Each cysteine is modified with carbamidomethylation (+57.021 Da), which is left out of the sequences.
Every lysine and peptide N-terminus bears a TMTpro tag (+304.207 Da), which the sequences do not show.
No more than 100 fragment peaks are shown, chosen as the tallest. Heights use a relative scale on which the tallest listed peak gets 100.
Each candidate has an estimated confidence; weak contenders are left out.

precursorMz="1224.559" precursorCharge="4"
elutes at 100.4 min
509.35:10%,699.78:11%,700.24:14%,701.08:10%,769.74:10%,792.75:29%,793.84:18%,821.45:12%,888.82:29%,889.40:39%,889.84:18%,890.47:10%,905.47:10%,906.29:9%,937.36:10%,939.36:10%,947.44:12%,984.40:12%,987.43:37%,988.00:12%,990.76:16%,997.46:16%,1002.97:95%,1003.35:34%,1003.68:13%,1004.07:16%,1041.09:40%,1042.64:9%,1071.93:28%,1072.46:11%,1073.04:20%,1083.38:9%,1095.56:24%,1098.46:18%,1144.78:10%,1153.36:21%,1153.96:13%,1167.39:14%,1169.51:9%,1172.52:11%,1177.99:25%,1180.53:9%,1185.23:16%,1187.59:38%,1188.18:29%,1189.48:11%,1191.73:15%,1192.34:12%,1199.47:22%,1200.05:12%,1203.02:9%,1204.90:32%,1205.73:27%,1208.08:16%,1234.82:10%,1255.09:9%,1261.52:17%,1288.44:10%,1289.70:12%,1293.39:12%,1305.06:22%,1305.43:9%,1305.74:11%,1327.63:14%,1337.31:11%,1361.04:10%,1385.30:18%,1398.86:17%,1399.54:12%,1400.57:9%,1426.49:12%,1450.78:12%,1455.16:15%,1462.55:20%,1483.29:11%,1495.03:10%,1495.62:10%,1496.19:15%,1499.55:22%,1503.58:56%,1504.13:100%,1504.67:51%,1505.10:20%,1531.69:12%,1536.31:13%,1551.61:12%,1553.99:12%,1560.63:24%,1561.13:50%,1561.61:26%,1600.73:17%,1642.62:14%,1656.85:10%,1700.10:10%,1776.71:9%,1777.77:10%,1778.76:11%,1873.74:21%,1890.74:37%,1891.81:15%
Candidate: WESNYNTQATNYNPGDQSTDYGIFQINSHYWCNNGK (highly likely)
Mods: only the fixed ones
Chemical formula: C203[13C]14H306N54[15N]4O70S
Calculated monoisotopic mass: 4894.2240 Da
Explained intensity: 17%
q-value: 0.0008
Source protein: Lysozyme C (LYZ, P30201)
Protein positions: 52-87
Observed mass: 4894.207 Da
Order taken from the database: W1-N4, A9-T10, N11-Y12, P14-S18, T19-I23, Q25-I26, N27-K36
Explained peaks: 821.45 = b4, 984.40 = b5, 1098.46 = b6, 1187.59 = b18^2, 1199.47 = b7, 1327.63 = b8, 1462.55 = b23^2, 1499.55 = b10, 1503.58 = y23^2, 1536.31 = b24^2, 1656.85 = b26^2, 1776.71 = b12, 1777.77 = b12 isotope, 1873.74 = b13-NH3, 1890.74 = b13, 1891.81 = b13 isotope

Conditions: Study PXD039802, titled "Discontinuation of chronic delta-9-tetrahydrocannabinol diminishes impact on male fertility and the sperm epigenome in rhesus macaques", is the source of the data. This one is from Macaca mulatta. Conditions of this sample: run type: fraction series; material: seminal fluid; mixed conditions: pre-THC, moderate THC, heavy THC and post-discontinuation samples plus pooled reference. Proteins were cut into peptides with trypsin. Instrument = Orbitrap Fusion. Fragment m/z values are accurate only to about 0.5.